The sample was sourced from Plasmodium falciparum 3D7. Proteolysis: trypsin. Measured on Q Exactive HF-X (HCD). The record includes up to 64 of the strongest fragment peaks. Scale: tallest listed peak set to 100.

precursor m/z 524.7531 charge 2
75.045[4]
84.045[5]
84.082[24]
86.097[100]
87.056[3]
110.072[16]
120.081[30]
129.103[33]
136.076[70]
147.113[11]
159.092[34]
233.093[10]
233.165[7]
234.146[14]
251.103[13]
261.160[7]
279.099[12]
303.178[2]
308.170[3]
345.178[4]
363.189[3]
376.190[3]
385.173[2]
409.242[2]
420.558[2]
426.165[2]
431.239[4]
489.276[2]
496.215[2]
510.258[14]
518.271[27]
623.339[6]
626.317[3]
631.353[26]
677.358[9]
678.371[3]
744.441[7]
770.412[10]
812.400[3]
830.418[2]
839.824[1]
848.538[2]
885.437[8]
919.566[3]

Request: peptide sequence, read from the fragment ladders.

From precursor m/z 524.7531 and charge 2+, the neutral mass comes to 1047.492 Da.

y series (read from the C-terminus; start 19.018, water plus a proton):
y1 147.113: +128.095 = K
y2 234.146: +87.033 = S
y3 363.189: +129.043 = E
y4 510.258: +147.069 = F
y5 623.339: +113.081 = L/I
y6 770.412: +147.073 = F
y7 885.437: +115.025 = D
Subtract the last y ion from the whole peptide (MH+): 163.06 = Y

b series, reading in from the N-terminus, initial value a proton (1.007):
b2 279.099: +278.092 = maybe D + Y, or F + M, or M + M(+15.99); order not shown
b3 426.165: +147.066 = F

Peptide matched to the spectrum: YDFIFESK, computed mass 1047.491 Da. The masses do not tell L from I, so that choice is not read from the ladders.

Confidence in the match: 99%
Peaks accounted for: 86.097 is immonium L/I, 136.076 is immonium Y, 129.103 is y1-H2O, 120.081 is immonium F, 84.082 is immonium K-NH3, 510.258 is y4, 234.146 is y2, 251.103 is a2, 279.099 is b2, 147.113 is y1, 770.412 is y6, 885.437 is y7, 233.165 is int(FI-CO), 261.160 is int(FI), 623.339 is y5, 84.045 is immonium E-H2O, 345.178 is y3-H2O, 363.189 is y3, 376.190 is int(DFI), 426.165 is b3